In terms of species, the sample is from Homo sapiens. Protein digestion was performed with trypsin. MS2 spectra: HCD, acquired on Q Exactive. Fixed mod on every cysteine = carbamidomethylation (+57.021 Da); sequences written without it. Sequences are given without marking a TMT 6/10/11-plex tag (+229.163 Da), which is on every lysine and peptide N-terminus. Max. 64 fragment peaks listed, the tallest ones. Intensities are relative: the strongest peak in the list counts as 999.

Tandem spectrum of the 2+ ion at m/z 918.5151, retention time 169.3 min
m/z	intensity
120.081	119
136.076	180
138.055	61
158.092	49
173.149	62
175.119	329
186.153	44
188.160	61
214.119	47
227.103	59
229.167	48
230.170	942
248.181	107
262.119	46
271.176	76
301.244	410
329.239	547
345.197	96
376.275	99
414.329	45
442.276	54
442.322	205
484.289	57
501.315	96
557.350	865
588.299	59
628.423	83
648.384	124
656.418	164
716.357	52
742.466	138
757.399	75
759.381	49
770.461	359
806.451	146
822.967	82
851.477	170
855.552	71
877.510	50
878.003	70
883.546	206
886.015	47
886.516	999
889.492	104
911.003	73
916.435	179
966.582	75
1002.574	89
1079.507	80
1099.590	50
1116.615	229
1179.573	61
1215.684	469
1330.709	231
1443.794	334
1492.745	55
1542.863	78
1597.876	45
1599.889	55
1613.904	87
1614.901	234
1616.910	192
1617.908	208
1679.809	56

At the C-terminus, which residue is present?
R (arginine).

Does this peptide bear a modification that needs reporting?
Yes. Modification(s): oxidation on M7.

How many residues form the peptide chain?
It has 14 residues.

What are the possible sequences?
1. VLDVNLM(ox)GTFNVIR, 99%

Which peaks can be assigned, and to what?
m/z 120.081: imm(F)
m/z 158.092: y1-17
m/z 175.119: y1
m/z 230.170: intact tag
m/z 271.176: y2-17
m/z 301.244: a1
m/z 329.239: b1
m/z 414.329: a2
m/z 442.322: b2
m/z 484.289: y4-17
m/z 501.315: y4
m/z 557.350: b3
m/z 628.423: a4
m/z 648.384: y5
m/z 656.418: b4
m/z 742.466: a5
m/z 770.461: b5
m/z 806.451: y7
m/z 855.552: a6
m/z 883.546: b6
m/z 886.516: precursor-64^2+
m/z 889.492: y8-64
m/z 966.582: b7-64
m/z 1002.574: y9-64
m/z 1116.615: y10-64
m/z 1215.684: y11-64
m/z 1330.709: y12-64
m/z 1443.794: y13-64

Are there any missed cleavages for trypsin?
Count: 0.

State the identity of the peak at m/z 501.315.
The peak at m/z 501.315 comes from y4, that is, the last 4 residues (NVIR), charge 1+.